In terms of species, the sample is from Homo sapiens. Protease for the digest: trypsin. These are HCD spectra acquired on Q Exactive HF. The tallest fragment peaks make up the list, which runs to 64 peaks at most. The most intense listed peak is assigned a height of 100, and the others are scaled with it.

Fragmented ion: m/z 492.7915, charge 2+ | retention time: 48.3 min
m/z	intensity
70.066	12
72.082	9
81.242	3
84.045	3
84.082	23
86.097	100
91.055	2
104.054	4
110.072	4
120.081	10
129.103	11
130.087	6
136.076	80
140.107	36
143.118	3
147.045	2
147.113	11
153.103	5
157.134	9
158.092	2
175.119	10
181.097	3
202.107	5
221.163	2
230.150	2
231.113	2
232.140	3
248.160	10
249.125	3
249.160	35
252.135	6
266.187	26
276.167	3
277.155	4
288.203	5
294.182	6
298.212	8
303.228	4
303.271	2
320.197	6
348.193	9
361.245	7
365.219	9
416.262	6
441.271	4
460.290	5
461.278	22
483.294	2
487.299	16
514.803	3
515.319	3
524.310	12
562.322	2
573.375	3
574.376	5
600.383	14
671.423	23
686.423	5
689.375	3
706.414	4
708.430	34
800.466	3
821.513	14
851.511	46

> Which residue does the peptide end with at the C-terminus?
Lysine, K.

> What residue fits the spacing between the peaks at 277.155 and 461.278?
Difference 184.123, in line with lysine (K) with propionylation (residue mass 184.121).

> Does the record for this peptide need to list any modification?
Yes, record propionylation on K3.

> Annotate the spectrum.
86.097 → L/I immonium
136.076 → Y immonium
249.160 → a2+
708.430 → y5+
84.082 → K-NH3 immonium
461.278 → b3+
821.513 → y6+
524.310 → y4+
129.103 → y1-H2O+
147.113 → y1+
248.160 → y2+
348.193 → int. K[+56.0262]Y
298.212 → int. LK[+56.0262]
361.245 → y3+
320.197 → int. K[+56.0262]Y-CO
130.087 → y1-NH3+
277.155 → b2+
230.150 → y2-H2O+
562.322 → int. K[+56.0262]YLT

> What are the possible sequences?
YLK[+56.0262]YLTK [fairly confident]